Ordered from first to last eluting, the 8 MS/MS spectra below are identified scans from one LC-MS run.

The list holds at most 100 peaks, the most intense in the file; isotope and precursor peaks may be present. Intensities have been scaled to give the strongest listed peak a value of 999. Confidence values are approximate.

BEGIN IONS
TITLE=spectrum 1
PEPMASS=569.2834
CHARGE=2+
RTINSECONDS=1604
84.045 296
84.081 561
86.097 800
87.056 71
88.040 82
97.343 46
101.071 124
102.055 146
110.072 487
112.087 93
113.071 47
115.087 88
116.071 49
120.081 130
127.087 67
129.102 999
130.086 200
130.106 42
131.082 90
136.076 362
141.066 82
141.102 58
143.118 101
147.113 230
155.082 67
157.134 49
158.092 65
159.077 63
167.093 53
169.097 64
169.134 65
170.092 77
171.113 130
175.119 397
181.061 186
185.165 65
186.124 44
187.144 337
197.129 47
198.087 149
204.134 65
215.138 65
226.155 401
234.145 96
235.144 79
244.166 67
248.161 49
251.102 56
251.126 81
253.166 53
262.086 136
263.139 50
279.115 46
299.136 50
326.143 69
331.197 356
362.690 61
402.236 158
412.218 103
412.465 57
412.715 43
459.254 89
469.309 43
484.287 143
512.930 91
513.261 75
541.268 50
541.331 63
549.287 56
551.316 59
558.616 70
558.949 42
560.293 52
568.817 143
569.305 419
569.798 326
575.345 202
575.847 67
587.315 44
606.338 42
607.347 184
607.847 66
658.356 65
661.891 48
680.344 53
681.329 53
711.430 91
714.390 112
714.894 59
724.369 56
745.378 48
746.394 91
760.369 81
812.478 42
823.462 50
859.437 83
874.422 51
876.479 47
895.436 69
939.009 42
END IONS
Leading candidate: NM(+15.99)TM(+15.99)ILAPKS, probability 99%
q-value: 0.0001 | Protein: Translation initiation factor IF-3 (infC, Q2RHN0) | Precursor neutral mass: 1136.552 Da
Peak assignments: 86.097 L/I immonium | 84.081 K-NH3 immonium | 331.197 y3 | 402.236 y4 | 198.087 b2-CH4SO | 262.086 b2 | 234.145 y2 | 88.040 y1-H2O | 87.056 a1 | 299.136 b3-CH4SO | 876.479 y8

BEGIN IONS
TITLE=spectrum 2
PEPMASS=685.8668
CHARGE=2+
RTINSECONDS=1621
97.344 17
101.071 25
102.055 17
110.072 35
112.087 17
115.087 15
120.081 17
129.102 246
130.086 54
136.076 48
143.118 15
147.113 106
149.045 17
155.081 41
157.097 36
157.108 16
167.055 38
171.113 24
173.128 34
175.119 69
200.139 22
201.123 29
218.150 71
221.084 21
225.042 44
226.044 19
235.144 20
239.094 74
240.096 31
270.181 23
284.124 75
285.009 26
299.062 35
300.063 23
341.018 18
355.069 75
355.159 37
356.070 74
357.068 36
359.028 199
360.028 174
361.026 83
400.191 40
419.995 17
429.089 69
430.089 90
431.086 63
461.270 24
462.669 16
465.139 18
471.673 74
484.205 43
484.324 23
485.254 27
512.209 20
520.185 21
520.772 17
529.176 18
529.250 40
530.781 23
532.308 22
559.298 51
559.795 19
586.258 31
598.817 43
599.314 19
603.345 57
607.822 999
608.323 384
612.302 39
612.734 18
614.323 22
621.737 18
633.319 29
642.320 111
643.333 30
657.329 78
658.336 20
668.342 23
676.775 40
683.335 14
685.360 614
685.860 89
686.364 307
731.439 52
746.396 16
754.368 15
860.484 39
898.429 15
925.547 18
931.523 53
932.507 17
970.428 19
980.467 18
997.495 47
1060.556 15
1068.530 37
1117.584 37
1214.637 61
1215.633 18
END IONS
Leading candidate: GVPGEAEKAASGVAK, probability 99%
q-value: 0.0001 | Precursor neutral mass: 1369.719 Da
Peak assignments: 607.822 y13^2+ | 608.323 y13^2+ isotope | 129.102 a2 | 147.113 y1 | 284.124 internal PGE | 218.150 y2 | 1214.637 y13 | 603.345 y7 | 130.086 y1-NH3 | 931.523 y10 | 731.439 y8 | 559.298 y12^2+ | 997.495 b11 | 598.817 y13-H2O^2+ | 484.205 internal PGEAE | 155.081 internal PG | 860.484 y9 | 612.302 internal PGEAEK | 1117.584 y12 | 355.159 internal PGEA | 157.097 b2 | 201.123 y2-NH3 | 171.113 internal VA | 461.270 y5 | 530.781 y11^2+ | 532.308 y6 | 200.139 y2-H2O | 559.795 y12^2+ isotope | 599.314 y13-H2O^2+ isotope | 1215.633 y13 isotope | 980.467 b11-NH3 | 102.055 E immonium | 143.118 internal VA-CO | 1060.556 y11

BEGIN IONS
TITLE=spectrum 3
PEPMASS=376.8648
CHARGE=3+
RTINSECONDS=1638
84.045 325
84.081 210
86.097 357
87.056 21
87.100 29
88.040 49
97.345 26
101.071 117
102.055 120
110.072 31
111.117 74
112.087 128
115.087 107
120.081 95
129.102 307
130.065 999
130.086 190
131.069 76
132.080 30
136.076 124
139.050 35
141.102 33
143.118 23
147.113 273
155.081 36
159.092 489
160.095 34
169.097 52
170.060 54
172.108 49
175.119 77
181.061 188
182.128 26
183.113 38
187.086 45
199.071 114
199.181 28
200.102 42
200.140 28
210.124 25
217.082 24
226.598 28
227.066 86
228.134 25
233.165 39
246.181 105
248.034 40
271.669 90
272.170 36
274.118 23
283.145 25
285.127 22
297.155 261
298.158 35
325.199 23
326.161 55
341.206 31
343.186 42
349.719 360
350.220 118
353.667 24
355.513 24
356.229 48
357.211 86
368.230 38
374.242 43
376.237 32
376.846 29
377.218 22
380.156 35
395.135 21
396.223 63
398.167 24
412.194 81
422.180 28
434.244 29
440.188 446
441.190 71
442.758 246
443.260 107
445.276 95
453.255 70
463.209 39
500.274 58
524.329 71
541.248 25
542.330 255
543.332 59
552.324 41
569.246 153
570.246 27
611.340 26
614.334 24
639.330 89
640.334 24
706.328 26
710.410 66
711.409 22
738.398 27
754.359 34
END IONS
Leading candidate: EDWRPAQVK, probability 99%
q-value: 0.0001 | Precursor neutral mass: 1127.573 Da
Peak assignments: 159.092 W immonium | 349.719 y6^2+ | 84.045 E-H2O immonium | 129.102 y1-H2O | 147.113 y1 | 297.155 internal PAQ | 542.330 y5 | 442.758 y7^2+ | 84.081 K-NH3 immonium | 130.086 y1-NH3 | 569.246 b4-H2O | 112.087 R-NH3 immonium | 102.055 a1 | 350.220 y6^2+ isotope | 101.071 Q immonium | 443.260 y7^2+ isotope | 246.181 y2 | 445.276 y4 | 271.669 y5^2+ | 227.066 b2-H2O | 357.211 y3-NH3 | 453.255 internal RPAQ | 396.223 internal PAQV | 543.332 y5 isotope | 500.274 y8^2+ | 88.040 D immonium | 356.229 y3-H2O | 374.242 y3 | 272.170 y5^2+ isotope | 298.158 internal PAQ isotope | 160.095 W immonium isotope | 341.206 y6-NH3^2+ | 434.244 y7-NH3^2+ | 570.246 b4-H2O isotope | 217.082 a2 | 325.199 internal RPA | 285.127 b4-H2O^2+

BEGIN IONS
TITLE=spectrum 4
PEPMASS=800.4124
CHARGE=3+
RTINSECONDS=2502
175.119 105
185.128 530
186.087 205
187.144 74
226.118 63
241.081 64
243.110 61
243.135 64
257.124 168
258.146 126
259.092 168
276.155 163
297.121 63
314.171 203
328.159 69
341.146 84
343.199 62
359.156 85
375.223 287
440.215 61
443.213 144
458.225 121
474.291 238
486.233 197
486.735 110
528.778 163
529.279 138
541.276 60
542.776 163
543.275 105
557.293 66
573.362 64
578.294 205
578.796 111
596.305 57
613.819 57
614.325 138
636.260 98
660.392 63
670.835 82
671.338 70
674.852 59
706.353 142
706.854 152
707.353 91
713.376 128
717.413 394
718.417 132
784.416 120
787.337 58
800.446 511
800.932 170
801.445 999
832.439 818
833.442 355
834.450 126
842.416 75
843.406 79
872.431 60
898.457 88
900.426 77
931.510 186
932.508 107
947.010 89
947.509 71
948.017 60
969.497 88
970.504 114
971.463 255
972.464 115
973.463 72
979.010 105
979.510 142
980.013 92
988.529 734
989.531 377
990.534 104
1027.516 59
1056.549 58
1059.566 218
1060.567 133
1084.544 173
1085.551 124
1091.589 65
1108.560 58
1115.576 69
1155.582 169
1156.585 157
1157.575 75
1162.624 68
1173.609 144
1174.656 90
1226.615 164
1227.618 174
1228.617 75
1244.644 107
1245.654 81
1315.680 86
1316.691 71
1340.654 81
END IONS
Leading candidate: ALEEPM(+15.99)RQIAANAGVDGSVVVEK, probability 99%
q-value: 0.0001 | Precursor neutral mass: 2398.215 Da
Peak assignments: 832.439 y8 | 988.529 y10 | 185.128 b2 | 717.413 y7 | 989.531 y10 isotope | 833.442 y8 isotope | 375.223 y3 | 971.463 b8 | 474.291 y4 | 1059.566 y11 | 186.087 internal AN | 578.294 b10^2+ | 314.171 b3 | 486.233 b8^2+ | 931.510 y9 | 1227.618 y13-NH3 | 1084.544 b9 | 1155.582 b10 | 259.092 internal EE | 257.124 internal AAN | 1226.615 b11 | 276.155 y2 | 542.776 b9^2+ | 1156.585 b10 isotope | 706.854 b13^2+ isotope | 443.213 b4 | 1173.609 y12 | 706.353 b13^2+ | 979.510 y19^2+ isotope | 1060.567 y11 isotope | 718.417 y7 isotope | 713.376 internal PM(+15.99)RQIA | 258.146 y2-H2O | 834.450 y8 2nd isotope | 1085.551 b9 isotope | 972.464 b8 isotope | 578.796 b10^2+ isotope | 486.735 b8^2+ isotope | 932.508 y9 isotope | 1244.644 y13 | 979.010 y19^2+ | 543.275 b9^2+ isotope | 990.534 y10 2nd isotope | 980.013 y19^2+ 2nd isotope | 707.353 b13^2+ 2nd isotope | 947.010 y19-CH4SO^2+ | 1315.680 y14 | 359.156 internal VDGS | 670.835 b12^2+ | 1245.654 y13 isotope | 1340.654 b12 | 843.406 b7 | 1228.617 y13-NH3 isotope | 973.463 b8 2nd isotope | 1316.691 y14 isotope | 947.509 y19-CH4SO^2+ isotope | 671.338 b12^2+ isotope | 328.159 internal AANA | 1162.624 b11-CH4SO | 1091.589 b10-CH4SO | 243.135 internal LE | 241.081 internal EE-H2O | 573.362 y5 | 660.392 y6 | 343.199 internal GSVV | 243.110 internal NAG | 948.017 y19-CH4SO^2+ 2nd isotope | 1056.549 a9 | 613.819 b11^2+

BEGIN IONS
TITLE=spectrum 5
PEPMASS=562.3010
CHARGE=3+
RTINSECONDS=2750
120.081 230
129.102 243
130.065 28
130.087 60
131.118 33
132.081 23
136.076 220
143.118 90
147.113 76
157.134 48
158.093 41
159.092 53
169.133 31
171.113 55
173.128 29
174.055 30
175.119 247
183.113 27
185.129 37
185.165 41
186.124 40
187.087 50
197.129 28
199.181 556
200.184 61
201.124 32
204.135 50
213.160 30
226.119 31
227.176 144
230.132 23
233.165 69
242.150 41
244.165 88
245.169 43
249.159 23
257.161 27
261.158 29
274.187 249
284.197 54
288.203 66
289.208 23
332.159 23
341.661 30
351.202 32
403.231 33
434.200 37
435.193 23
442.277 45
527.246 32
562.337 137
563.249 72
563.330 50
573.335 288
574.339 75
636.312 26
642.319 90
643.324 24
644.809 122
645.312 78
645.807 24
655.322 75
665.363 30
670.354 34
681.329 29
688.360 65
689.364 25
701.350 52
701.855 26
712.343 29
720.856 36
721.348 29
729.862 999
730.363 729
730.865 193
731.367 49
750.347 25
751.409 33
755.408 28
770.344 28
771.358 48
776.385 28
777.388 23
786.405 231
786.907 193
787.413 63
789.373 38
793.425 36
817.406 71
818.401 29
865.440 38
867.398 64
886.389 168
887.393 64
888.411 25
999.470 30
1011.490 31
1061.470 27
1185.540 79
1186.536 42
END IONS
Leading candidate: LLGIAREDEDGIEVR, probability 99%
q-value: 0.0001 | Precursor neutral mass: 1683.881 Da
Peak assignments: 729.862 y13^2+ | 730.363 y13^2+ isotope | 199.181 a2 | 573.335 y5 | 274.187 y2 | 175.119 y1 | 786.405 y14^2+ | 786.907 y14^2+ isotope | 730.865 y13^2+ 2nd isotope | 227.176 b2 | 644.809 y11^2+ | 143.118 internal LG-CO | 645.312 y11^2+ isotope | 574.339 y5 isotope | 817.406 y7 | 688.360 y6 | 787.413 y14^2+ 2nd isotope | 200.184 a2 isotope | 171.113 internal LG | 284.197 b3 | 701.350 y12^2+ | 731.367 y13^2+ 3rd isotope | 157.134 internal IA-CO | 242.150 internal GIA | 158.093 y1-NH3 | 185.129 internal IA | 720.856 y13-H2O^2+ | 670.354 y6-H2O | 403.231 y3 | 721.348 y13-NH3^2+ | 257.161 y2-NH3 | 1061.470 y9 | 701.855 y12^2+ isotope | 689.364 y6 isotope

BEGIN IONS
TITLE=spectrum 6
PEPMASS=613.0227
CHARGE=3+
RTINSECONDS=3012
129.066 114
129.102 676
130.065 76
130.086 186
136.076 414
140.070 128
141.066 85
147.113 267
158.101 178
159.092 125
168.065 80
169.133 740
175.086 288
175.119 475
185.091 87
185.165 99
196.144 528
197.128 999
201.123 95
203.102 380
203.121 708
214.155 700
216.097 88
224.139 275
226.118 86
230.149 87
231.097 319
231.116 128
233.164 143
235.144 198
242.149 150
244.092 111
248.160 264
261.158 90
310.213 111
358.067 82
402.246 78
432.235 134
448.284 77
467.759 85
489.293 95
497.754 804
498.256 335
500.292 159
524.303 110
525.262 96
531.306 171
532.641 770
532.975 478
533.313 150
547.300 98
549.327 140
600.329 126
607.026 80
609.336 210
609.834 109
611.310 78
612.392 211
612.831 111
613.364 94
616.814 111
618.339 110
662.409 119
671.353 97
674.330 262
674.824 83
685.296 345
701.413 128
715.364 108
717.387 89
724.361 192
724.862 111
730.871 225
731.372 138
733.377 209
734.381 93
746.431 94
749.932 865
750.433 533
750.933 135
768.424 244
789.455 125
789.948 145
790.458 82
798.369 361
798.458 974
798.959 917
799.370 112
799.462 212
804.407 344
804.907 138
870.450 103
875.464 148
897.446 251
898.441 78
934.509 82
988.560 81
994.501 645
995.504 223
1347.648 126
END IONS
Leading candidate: QLPPGQRGELVITSLTK, probability 99%
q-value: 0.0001 | Protein: Phenylacetate-coenzyme A ligase (Moth_0513, Q2RL46) | Precursor neutral mass: 1836.046 Da
Peak assignments: 798.458 y15^2+ | 798.959 y15^2+ isotope | 749.932 y14^2+ | 532.641 y15^3+ | 214.155 a2 | 129.102 y1-H2O | 750.433 y14^2+ isotope | 532.975 y15^3+ isotope | 224.139 b2-H2O | 147.113 y1 | 248.160 y2 | 799.462 y15^2+ 2nd isotope | 130.086 y1-NH3 | 500.292 y14^3+ | 242.149 b2 | 533.313 y15^3+ 2nd isotope | 789.948 y15-NH3^2+ | 549.327 y5 | 750.933 y14^2+ 2nd isotope | 701.413 y13^2+ | 789.455 y15-H2O^2+ | 662.409 y6 | 230.149 y2-H2O

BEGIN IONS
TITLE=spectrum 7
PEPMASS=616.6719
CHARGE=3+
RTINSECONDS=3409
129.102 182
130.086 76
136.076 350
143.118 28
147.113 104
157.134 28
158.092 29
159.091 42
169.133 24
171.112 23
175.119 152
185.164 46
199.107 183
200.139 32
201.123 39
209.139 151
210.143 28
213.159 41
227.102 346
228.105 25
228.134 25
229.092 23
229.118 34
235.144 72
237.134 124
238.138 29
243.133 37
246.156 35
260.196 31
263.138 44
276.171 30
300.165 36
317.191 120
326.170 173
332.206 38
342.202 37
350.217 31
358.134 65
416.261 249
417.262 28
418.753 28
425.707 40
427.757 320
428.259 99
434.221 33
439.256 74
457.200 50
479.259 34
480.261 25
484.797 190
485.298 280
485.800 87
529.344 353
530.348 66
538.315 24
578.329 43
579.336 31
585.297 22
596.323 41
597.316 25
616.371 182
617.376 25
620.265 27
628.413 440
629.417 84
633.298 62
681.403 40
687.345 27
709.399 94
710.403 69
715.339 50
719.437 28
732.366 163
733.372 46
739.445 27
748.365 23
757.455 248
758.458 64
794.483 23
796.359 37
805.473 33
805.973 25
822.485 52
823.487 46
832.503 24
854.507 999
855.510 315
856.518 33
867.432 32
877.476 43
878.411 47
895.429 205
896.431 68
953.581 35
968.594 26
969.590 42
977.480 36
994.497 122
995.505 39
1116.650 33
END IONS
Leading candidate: FKNNEVYVPEVLVAAR, probability 99%
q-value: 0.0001 | Precursor neutral mass: 1846.994 Da
Peak assignments: 854.507 y8 | 628.413 y6 | 529.344 y5 | 136.076 Y immonium | 227.102 internal PE | 427.757 y8^2+ | 855.510 y8 isotope | 416.261 y4 | 757.455 y7 | 895.429 b7 | 199.107 internal PE-CO | 326.170 internal VPE | 732.366 b6 | 175.119 y1 | 994.497 b8 | 317.191 y3 | 428.259 y8^2+ isotope | 629.417 y6 isotope | 439.256 internal PEVL | 235.144 internal VY-CO | 896.431 b7 isotope | 530.348 y5 isotope | 358.134 internal NNE | 758.458 y7 isotope | 633.298 b5 | 715.339 b6-NH3 | 457.200 internal NNEV | 185.164 internal VL-CO | 733.372 b6 isotope | 263.138 internal VY | 213.159 internal VL | 995.505 b8 isotope | 201.123 internal EV-CO | 342.202 internal EVL | 300.165 y3-NH3 | 977.480 b8-NH3 | 953.581 y9 | 246.156 y2 | 229.118 internal EV | 856.518 y8 2nd isotope | 867.432 a7 | 276.171 b2 | 158.092 y1-NH3 | 417.262 y4 isotope | 143.118 internal VA-CO | 418.753 y8-H2O^2+ | 739.445 y7-H2O | 228.105 internal PE isotope | 229.092 internal NN | 171.112 internal VA
Probable second peptide in the scan: HVIEVLADPRVENLIK (3+, m/z 615.69): 147.113 y1 | 237.134 b2 | 260.196 y2 | 350.217 b3 | 479.259 b4 | 578.329 b5 | 877.476 b8

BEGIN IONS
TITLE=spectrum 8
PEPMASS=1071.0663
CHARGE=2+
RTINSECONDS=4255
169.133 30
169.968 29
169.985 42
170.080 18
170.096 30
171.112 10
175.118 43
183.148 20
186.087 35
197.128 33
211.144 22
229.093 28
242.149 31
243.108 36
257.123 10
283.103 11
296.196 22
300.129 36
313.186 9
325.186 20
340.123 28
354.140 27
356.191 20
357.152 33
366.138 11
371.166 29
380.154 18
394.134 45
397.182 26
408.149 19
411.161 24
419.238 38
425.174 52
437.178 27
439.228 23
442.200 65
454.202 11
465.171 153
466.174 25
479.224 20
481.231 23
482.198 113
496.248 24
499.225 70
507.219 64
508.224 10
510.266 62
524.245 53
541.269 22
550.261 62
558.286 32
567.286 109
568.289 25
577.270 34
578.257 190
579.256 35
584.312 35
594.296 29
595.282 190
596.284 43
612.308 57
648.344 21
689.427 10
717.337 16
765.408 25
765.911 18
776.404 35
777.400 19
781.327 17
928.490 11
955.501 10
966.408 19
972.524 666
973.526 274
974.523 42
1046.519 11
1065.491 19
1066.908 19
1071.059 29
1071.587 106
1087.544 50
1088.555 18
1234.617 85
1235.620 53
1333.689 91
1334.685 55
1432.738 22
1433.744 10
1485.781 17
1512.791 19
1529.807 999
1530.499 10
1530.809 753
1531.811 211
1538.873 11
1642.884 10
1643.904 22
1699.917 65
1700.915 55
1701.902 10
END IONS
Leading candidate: AANNAGIPVVFDPVGAGATPFR, probability 90%
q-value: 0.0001 | Precursor neutral mass: 2140.118 Da
Peak assignments: 1529.807 y15 | 1530.809 y15 isotope | 972.524 y10 | 973.526 y10 isotope | 1531.811 y15 2nd isotope | 595.282 b7-NH3 | 482.198 b6-NH3 | 1333.689 y13 | 1234.617 y12 | 499.225 b6 | 1699.917 y17 | 442.200 b5 | 612.308 b7 | 1700.915 y17 isotope | 1334.685 y13 isotope | 1235.620 y12 isotope | 425.174 b5-NH3 | 1087.544 y11 | 175.118 y1 | 596.284 b7-NH3 isotope | 974.523 y10 2nd isotope | 419.238 y3 | 300.129 internal ANN | 243.108 internal NAG | 776.404 y8 | 186.087 internal AN | 584.312 a7 | 197.128 internal PV | 357.152 internal NNAG | 558.286 internal PVVFD | 242.149 internal AGI | 169.133 internal PV-CO | 1071.059 p^2+ | 594.296 b7-H2O | 371.166 b4 | 229.093 internal NN | 354.140 b4-NH3 | 765.408 y15^2+ | 1432.738 y14 | 211.144 internal IP | 296.196 internal PVV | 648.344 y6 | 356.191 internal NAGI | 183.148 internal IP-CO | 325.186 internal PVGA | 777.400 y8 isotope | 1512.791 y15-NH3 | 1088.555 y11 isotope | 765.911 y15^2+ isotope | 257.123 b3 | 171.112 internal GI | 955.501 y10-NH3 | 1642.884 y16 | 1433.744 y14 isotope

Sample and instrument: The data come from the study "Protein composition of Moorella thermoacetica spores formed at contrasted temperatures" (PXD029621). The sample under study is from Moorella thermoacetica ATCC 39073. Spores lysed by bead beating, proteins given a short SDS-PAGE migration and in-gel trypsin digestion; nanoLC C18 75-min gradient on a Q Exactive Plus, data-dependent HCD, label-free spectral counting. Proteins were proteolysed with trypsin. Fragmentation by HCD; spectra measured on Exactive Plus.